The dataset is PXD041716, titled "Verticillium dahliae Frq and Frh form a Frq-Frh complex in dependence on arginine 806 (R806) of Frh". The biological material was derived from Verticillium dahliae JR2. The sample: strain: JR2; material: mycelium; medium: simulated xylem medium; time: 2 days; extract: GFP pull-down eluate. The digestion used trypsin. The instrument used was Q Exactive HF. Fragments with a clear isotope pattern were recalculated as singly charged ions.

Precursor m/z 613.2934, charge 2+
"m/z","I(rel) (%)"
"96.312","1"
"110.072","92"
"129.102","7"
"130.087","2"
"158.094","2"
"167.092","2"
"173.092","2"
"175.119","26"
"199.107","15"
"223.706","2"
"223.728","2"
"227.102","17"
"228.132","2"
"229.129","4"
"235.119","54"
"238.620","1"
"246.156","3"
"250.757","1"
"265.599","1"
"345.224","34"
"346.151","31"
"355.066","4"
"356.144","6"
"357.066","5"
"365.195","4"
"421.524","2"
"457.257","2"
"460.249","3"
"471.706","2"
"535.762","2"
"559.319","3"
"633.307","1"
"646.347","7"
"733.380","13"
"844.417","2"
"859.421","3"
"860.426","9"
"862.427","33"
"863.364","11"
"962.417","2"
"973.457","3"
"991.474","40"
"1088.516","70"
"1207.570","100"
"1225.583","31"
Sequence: HPEESSVDVAR
Match confidence: almost certain, 99%
Other possibilities: none
Modified residues: none
Calculated mass: 1224.5735 Da
Matched intensity: 77%
Bond coverage: 10 of 10
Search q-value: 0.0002
Precursor neutral mass: 1224.572 Da
Residues the ladder does not order: none
Interpreted peaks: [(110.072, "immonium H"), (158.094, "y_1-NH3"), (175.119, "y_1"), (199.107, "internal PE-CO"), (227.102, "internal PE"), (229.129, "y_2-NH3"), (235.119, "b_2"), (246.156, "y_2"), (345.224, "y_3"), (346.151, "b_3-H2O"), (356.144, "internal PEE"), (460.249, "y_4"), (535.762, "y_10-H2O^2"), (559.319, "y_5"), (646.347, "y_6"), (733.380, "y_7"), (844.417, "y_8-H2O"), (862.427, "y_8"), (863.364, "b_8-H2O"), (962.417, "b_9-H2O"), (973.457, "y_9-H2O"), (991.474, "y_9"), (1088.516, "y_10"), (1225.583, "precursor")]